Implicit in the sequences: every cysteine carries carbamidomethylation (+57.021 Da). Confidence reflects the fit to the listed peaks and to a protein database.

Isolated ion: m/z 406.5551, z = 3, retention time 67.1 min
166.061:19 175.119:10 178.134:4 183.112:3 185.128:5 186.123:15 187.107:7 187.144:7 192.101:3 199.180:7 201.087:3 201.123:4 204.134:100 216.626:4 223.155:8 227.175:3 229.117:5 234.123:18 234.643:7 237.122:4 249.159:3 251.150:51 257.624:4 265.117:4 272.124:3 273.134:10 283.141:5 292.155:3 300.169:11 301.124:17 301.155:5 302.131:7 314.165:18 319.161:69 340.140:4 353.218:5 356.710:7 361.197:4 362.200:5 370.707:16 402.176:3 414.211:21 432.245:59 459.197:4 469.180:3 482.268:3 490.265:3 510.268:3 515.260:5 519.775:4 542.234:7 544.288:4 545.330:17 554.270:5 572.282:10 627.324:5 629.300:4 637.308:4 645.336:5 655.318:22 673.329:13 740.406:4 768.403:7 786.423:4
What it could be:
#1 IHYTGTLLDGK [high, 99%]
Modifications: none | Formula: C55H88N14O17 | Calculated monoisotopic mass: 1216.6452 Da | Error: -1.4 ppm | Intensity explained: 66% | Cleavages seen: 8 of 10 | Protein: Peptidyl-prolyl cis-trans isomerase (SPOA0438, Q5LKE3) | Protein's organism: Ruegeria pomeroyi | Precursor neutral mass: 1216.643 Da
Peak assignments: 204.134: y2+; 319.161: y3+; 432.245: y4+; 216.626: y4++; 545.330: y5+; 251.150: b2+; 414.211: b3+; 515.260: b4+; 572.282: b5+; 673.329: b6+; 186.123: y2-H2O+; 187.107: y2-NH3+; 302.131: y3-NH3+; 554.270: b5-H2O+; 655.318: b6-H2O+; 768.403: b7-H2O+; 223.155: a2+; 544.288: a5+; 645.336: a6+; 199.180: int. LL-CO; 201.123: int. LD-CO; 227.175: int. LL; 229.117: int. LD; 237.122: int. YT-CO; 265.117: int. YT; 402.176: int. HYT; 459.197: int. HYTG

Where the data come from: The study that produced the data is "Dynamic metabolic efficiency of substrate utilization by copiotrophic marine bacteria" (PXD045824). The study covers Alteromonas macleodii and Ruegeria pomeroyi DSS-3. Sample conditions: strain: DSS-3; material: cells; medium: acetate. The proteins were cleaved with trypsin. The spectra were recorded on Orbitrap Fusion.